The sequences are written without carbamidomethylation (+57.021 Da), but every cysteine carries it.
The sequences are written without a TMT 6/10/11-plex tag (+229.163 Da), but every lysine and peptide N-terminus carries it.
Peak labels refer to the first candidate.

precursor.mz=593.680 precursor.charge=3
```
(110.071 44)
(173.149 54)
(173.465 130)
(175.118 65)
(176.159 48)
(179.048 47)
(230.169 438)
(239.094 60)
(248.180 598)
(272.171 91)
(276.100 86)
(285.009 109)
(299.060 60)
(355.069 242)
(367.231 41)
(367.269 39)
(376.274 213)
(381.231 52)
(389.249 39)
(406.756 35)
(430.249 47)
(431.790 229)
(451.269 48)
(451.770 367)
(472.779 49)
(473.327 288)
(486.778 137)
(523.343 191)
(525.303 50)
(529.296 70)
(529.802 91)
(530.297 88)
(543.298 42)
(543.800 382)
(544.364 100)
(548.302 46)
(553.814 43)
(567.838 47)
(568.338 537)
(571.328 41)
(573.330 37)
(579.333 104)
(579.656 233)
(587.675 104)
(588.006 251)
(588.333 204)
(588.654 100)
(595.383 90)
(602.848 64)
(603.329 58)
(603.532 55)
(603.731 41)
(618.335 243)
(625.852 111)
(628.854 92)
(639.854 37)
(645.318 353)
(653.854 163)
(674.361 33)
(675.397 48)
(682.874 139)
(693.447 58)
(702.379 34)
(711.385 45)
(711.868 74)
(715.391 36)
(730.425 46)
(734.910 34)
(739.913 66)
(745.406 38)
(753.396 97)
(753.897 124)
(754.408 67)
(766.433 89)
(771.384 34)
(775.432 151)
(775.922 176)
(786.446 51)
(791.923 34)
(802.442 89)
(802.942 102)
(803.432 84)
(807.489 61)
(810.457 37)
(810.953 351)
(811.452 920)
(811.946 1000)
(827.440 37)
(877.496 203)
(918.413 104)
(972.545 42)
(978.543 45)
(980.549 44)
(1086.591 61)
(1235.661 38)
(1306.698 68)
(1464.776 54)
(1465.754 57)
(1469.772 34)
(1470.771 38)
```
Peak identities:
230.169,cleaved tag
451.770,b4(2+)
473.327,y2
588.006,parent-NH3(3+)
618.335,b7(2+)
376.274,y1
877.496,y6
653.854,b8(2+)
587.675,parent-H2O(3+)
544.364,y3
1306.698,b8
739.913,y9(2+)
525.303,b5(2+)
675.397,y8(2+)
430.249,b2
730.425,y5
553.814,b6(2+)
1235.661,b7
702.379,b9(2+)
Proposed sequence: AEKDFGEAPK, near certain, 99%
Mods: only the fixed ones
Formula: C72[13C]12H134N15[15N]3O23
Calculated monoisotopic mass: 1778.0183 Da
Intensity explained: 22%
Bonds covered: 8 of 9
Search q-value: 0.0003
Taxon: Chaetomium thermophilum
Residues the ladder does not order: K3-D4

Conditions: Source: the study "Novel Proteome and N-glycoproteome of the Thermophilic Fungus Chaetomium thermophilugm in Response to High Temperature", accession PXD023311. Derived from Thermochaetoides thermophila. The protein sample was treated with trypsin for digestion. Acquired on Q Exactive Plus with HCD.